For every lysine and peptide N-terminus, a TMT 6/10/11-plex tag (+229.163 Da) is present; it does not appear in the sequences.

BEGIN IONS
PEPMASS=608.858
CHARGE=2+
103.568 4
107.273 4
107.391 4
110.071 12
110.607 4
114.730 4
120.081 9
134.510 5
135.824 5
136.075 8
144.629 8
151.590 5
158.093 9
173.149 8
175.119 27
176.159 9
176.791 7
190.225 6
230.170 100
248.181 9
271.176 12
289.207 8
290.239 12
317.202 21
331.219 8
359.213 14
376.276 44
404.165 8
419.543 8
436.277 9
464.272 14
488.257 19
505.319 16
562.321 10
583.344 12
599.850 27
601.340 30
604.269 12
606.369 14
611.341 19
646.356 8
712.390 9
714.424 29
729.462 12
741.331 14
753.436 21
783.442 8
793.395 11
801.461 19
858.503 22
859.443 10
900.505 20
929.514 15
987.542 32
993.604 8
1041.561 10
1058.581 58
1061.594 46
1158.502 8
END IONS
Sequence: EELLSQIR
Estimated probability: 95%
Could also be: none
Intensity explained: 38%; Cleavages seen: 7 of 7; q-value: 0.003
Fragment assignments:
mz,ion
175.119,y1
729.462,y6
858.503,y7
359.213,b1
488.257,b2
601.340,b3
714.424,b4
801.461,b5
929.514,b6
158.093,y1-NH3
271.176,y2-NH3
783.442,b5-H2O
331.219,a1
599.850,precursor-H2O^2
230.170,tag ion

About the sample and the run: The origin of the sample is Canis lupus familiaris. The sample: strain: MDCK-II. The protease here was trypsin. MS instrument: Orbitrap Fusion Lumos.